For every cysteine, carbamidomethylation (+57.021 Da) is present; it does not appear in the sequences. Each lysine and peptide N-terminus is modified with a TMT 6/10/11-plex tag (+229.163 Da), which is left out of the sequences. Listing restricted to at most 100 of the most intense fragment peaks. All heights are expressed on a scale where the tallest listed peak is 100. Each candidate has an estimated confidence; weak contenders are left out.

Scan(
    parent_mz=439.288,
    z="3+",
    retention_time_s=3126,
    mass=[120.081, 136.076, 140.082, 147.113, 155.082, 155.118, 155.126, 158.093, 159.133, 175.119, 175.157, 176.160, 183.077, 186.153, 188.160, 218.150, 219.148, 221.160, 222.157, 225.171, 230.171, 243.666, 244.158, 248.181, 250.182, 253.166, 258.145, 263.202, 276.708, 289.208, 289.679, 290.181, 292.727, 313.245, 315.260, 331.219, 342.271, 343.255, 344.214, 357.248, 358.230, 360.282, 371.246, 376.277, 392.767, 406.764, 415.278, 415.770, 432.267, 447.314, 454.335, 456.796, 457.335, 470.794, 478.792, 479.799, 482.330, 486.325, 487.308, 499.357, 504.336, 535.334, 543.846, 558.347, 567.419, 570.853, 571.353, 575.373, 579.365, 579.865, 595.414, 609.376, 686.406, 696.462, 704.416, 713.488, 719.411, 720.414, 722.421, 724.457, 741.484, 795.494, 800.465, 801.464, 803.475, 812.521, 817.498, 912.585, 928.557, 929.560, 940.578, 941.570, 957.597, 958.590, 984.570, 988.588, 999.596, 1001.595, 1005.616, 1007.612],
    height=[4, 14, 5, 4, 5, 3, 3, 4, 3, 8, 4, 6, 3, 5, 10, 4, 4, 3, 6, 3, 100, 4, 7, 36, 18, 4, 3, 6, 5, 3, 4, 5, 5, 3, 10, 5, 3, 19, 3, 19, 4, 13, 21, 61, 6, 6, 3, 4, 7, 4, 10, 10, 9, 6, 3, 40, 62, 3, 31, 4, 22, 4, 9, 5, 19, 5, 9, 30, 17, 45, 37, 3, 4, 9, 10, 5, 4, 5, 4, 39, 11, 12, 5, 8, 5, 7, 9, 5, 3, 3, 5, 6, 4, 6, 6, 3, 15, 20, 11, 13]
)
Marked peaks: 376.277 y1 +K | 504.336 y2 +Q | 575.373 y3 +A | 704.416 y4 +E | 817.498 y5 +L | 487.308 y6(2+) +R | 343.255 b1 +L | 499.357 b2 +R | 250.182 b2(2+) | 741.484 b4 +LE | 371.246 b4(2+) | 812.521 b5 +A | 406.764 b5(2+) | 940.578 b6 +Q | 470.794 b6(2+) | 486.325 y2-H2O | 244.158 y2-NH3(2+) | 558.347 y3-NH3 | 686.406 y4-H2O | 478.792 y6-NH3(2+) | 482.330 b2-NH3 | 595.414 b3-NH3 | 724.457 b4-NH3 | 795.494 b5-NH3 | 315.260 a1 | 713.488 a4 | 912.585 a6 | 230.171 tag ion
Interpretation: LRLEAQK
Confidence in the match: 99%
PTMs: only the fixed ones; Formula: C53[13C]8H108N14[15N]2O15; Share of listed intensity explained: 50%; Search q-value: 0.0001; From protein: Formin-binding protein 1 (Fnbp1, Q80TY0); Location: 467-473; Species: Mus musculus; Measured neutral mass: 1314.842 Da; Residues whose order the peaks leave open: none

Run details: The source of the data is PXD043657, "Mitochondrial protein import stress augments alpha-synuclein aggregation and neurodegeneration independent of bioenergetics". The sample is from Mus musculus. Sample details: material: spinal cord, Triton X-100 insoluble fraction; extract: 0.5% Triton X-100 insoluble fraction. Digestion protease: trypsin. Analysis was carried out on Orbitrap Fusion Lumos.